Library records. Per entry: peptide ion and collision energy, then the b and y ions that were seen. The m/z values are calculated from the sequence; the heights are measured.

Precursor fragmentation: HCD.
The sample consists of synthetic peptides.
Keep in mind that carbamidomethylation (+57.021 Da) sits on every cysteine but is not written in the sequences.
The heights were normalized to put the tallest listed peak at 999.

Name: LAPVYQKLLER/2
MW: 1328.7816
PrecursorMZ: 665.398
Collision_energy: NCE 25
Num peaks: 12
175.12 40 y1
185.13 30 b2
417.25 20 y3
475.28 20 y7^2
530.33 30 y4
573.34 999 y9^2
608.86 100 y10^2
658.42 20 y5
786.48 30 y6
949.55 60 y7
1048.61 20 y8
1145.67 60 y9

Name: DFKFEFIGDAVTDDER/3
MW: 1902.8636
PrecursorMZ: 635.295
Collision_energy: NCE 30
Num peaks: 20
175.12 60 y1
263.10 20 b2
304.16 240 y2
318.14 30 y5^2
419.19 90 y3
464.23 20 b7^2
534.22 110 y4
538.27 30 b4
550.26 40 b9^2
635.26 999 y5
667.31 100 b5
734.33 270 y6
805.37 90 y7
814.38 250 b6
920.40 50 y8
927.46 60 b7
977.42 170 y9
984.48 20 b8
1099.51 120 b9
1170.55 110 b10

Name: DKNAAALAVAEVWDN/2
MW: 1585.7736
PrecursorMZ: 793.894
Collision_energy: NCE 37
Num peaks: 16
133.06 999 y1
244.13 200 b2
248.09 709 y2
358.17 150 b3
378.21 350 b8^2
427.74 190 b9^2
429.21 220 b4
434.17 420 y3
500.25 270 b5
571.28 340 b6
684.37 380 b7
755.40 709 b8
854.47 420 b9
925.51 340 b10
1054.55 370 b11
1153.62 150 b12

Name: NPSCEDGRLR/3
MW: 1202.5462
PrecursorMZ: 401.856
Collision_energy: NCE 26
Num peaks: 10
175.12 70 y1
212.10 40 b2
251.17 999 y4^2
288.20 10 y2
308.68 370 y5^2
373.20 380 y6^2
453.22 470 y7^2
496.73 729 y8^2
545.26 440 y9^2
703.24 10 b6

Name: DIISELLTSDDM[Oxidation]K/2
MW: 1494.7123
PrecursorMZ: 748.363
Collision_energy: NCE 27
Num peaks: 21
147.11 40 y1
229.12 899 b2
294.15 170 y2
342.20 400 b3
409.18 110 y3
429.23 130 b4
524.20 190 y4
534.25 10 y9^2
558.28 270 b5
577.77 10 y10^2
611.23 509 y5
634.31 120 y11^2
671.36 360 b6
712.28 999 y6
784.45 100 b7
825.37 749 y7
885.49 50 b8
938.45 460 y8
1067.49 240 y9
1154.52 809 y10
1267.61 220 y11

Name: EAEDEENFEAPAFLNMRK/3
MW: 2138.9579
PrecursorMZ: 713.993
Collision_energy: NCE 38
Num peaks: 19
147.11 100 y1
201.09 150 b2
303.21 50 y2
330.13 10 b3
404.73 50 y6^2
434.25 60 y3
445.16 20 b4
488.77 340 y8^2
524.29 90 y9^2
548.30 220 y4
574.20 20 b5
661.38 210 y5
808.45 320 y6
817.28 20 b7
879.49 270 y7
976.54 999 y8
1047.58 410 y9
1176.62 200 y10
1323.69 30 y11